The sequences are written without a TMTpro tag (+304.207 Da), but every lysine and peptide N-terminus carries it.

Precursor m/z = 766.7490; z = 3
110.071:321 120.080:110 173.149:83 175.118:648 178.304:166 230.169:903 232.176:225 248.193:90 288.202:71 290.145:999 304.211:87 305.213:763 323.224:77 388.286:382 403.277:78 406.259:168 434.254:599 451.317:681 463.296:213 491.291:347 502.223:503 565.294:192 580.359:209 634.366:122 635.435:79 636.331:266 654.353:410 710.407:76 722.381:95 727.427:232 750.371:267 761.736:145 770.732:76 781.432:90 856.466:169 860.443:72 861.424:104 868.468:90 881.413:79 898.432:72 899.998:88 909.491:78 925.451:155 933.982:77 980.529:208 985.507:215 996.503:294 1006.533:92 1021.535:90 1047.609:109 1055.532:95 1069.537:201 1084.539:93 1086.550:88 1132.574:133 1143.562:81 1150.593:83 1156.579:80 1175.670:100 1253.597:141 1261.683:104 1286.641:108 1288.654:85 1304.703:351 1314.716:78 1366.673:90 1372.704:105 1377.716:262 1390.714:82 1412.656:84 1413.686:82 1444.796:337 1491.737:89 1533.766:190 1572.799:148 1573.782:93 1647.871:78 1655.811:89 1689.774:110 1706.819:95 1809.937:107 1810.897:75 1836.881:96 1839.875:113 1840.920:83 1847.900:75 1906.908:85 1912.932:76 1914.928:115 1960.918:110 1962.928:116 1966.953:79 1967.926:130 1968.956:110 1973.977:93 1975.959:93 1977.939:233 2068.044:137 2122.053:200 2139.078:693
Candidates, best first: {"EMANMKEEFEK": "almost certain, 99%"}
Calculated monoisotopic mass: 2297.2217 Da
Share of listed intensity explained: 23%
Source protein: Myosin-1 (Myh1, Q5SX40)
Residues: 855-865
Species: Mus musculus
Peak identities:
ion	m/z
intact tag	305.213
y1	451.317
b1	434.254
b4	750.371
b3	636.331
y3	727.427
y5	985.507
y2	580.359
b2	565.294
y4	856.466
a1	406.259
imm(F)	120.080
a4	722.381
b5	881.413
y3-NH3	710.407
b10	1847.900

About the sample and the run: Species of origin: Mus musculus. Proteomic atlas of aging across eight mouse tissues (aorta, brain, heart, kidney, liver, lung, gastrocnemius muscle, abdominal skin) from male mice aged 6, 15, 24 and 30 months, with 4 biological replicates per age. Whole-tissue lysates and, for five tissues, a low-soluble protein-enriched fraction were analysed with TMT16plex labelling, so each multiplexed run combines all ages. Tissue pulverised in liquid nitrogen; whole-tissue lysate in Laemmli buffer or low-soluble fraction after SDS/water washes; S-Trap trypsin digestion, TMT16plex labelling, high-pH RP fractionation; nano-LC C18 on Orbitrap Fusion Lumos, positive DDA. Experimental condition: strain: C57BL/6J; genotype: wild type; mixed in run: ages 6, 15, 24 and 30 months. The protease used was trypsin. Spectra from Orbitrap Fusion Lumos.